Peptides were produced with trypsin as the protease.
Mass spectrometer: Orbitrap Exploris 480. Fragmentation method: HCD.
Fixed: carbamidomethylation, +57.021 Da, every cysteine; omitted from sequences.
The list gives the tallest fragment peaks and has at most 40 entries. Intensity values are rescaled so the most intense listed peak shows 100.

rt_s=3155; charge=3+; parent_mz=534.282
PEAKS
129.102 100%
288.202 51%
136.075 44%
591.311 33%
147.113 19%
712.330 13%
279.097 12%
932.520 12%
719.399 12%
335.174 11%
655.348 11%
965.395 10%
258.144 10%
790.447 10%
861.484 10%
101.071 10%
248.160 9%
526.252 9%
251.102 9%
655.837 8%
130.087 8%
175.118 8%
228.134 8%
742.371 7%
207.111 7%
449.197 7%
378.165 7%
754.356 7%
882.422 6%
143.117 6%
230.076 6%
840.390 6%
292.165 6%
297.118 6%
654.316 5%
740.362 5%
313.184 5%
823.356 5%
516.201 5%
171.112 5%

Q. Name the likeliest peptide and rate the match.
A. YKDYVAAAKPAFEK
Confidence in the match: very high

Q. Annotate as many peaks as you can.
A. 129.102 [y1-H2O] | 136.075 [imm Y] | 591.311 [y5] | 147.113 [y1] | 932.520 [y9] | 719.399 [y6] | 655.348 [y12^2] | 258.144 [y2-H2O] | 790.447 [y7] | 861.484 [y8] | 130.087 [y1-NH3] | 378.165 [internal DYV] | 882.422 [b8] | 292.165 [b2] | 740.362 [b6] | 313.184 [internal VAAA]